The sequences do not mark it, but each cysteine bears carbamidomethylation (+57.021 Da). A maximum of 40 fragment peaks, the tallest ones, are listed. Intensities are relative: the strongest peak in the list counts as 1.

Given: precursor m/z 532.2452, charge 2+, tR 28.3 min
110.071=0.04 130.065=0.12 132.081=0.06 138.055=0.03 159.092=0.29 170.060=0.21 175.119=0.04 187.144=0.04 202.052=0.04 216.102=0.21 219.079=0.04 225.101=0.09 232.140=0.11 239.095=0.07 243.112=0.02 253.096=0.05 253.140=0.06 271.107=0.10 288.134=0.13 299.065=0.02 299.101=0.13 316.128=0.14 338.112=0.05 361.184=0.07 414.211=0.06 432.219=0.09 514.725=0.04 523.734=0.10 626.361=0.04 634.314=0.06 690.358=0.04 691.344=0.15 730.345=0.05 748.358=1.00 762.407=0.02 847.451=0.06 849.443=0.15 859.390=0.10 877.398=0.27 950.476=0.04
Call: WEGGTTAEGR
Chance of being right: 0.99
Mods: none; Share of listed intensity explained: 57%; Source protein: Coiled-coil domain-containing protein 107 (CCDC107, Q8WV48); Location: 267-276; Species: Homo sapiens
Ion assignments:
mz,ion
159.092,Imm-W
175.119,y1
232.140,y2
288.134,a2
316.128,b2
361.184,y3
414.211,y4-H2O
432.219,y4
523.734,parent-NH3^2
634.314,y6
730.345,y8-H2O
748.358,y8
859.390,y9-H2O
877.398,y9

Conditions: Sample organism: Homo sapiens. Ions fragmented via HCD.